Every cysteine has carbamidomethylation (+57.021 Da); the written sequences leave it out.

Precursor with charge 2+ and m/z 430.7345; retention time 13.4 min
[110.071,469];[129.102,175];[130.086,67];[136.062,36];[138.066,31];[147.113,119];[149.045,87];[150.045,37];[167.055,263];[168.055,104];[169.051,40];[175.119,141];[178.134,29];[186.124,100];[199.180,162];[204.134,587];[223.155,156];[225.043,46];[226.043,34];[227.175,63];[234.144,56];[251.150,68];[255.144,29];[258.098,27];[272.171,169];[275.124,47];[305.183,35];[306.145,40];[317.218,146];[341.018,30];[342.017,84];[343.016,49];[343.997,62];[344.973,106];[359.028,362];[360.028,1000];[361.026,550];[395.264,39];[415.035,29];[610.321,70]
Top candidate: HIAYAASK
Probability: 0.99
Calculated monoisotopic mass: 859.4552 Da
Mass error: -0.9 ppm
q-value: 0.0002
Order taken from the database: H1-I2, A3-A5
What each peak is:
* 110.071 = imm. H
* 129.102 = y1-H2O
* 130.086 = y1-NH3
* 147.113 = y1
* 223.155 = a2
* 234.144 = y2
* 251.150 = b2
* 305.183 = y3
* 610.321 = y6

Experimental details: The proteins underwent trypsin digestion. Mass spectrometer: Q Exactive HF. Fragmentation method: HCD.